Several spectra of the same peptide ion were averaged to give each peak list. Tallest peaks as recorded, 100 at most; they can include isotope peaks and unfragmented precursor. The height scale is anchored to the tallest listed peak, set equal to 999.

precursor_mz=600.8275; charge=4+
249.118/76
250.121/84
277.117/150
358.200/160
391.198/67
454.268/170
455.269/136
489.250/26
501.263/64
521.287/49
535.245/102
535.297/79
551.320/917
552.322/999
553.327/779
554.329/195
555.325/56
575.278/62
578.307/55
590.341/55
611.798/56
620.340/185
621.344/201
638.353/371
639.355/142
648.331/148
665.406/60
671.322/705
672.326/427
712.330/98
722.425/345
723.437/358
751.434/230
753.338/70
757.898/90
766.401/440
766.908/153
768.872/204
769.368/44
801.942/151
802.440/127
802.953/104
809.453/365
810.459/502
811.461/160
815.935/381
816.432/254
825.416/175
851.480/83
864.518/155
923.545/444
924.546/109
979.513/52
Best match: RPSLPSILLNSHTDVVPSEPNK
Confidence: almost certain, 99%
Other possibilities: -
Mods: none
Molecular formula: C105H174N30O34
Calculated mass: 2399.2809 Da
Backbone bonds with an ion: 11 of 21
Identified fragments: y(3)+ +PNK (358.200), y(6)+ +PSE (671.322), y(11)++ (611.798), y(13)++ +NS (712.330), y(14)++ +L (768.872), y(15)++ +L (825.416), b(4)+ (454.268), b(5)+ +P (551.320), b(6)+ +S (638.353), b(7)+ +I (751.434), b(8)+ +L (864.518), b(14)++ (766.401), b(15)++ +V (815.935), b(6)-H2O+ (620.340), b(14)-NH3++ (757.898), a(7)+ (723.437), b(6)+ isotope (639.355), y(6)+ isotope (672.326), b(14)++ isotope (766.908), y(14)++ isotope (769.368), b(15)++ isotope (816.432)

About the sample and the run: Organism of origin: Zea mays. Fragmentation type: CID.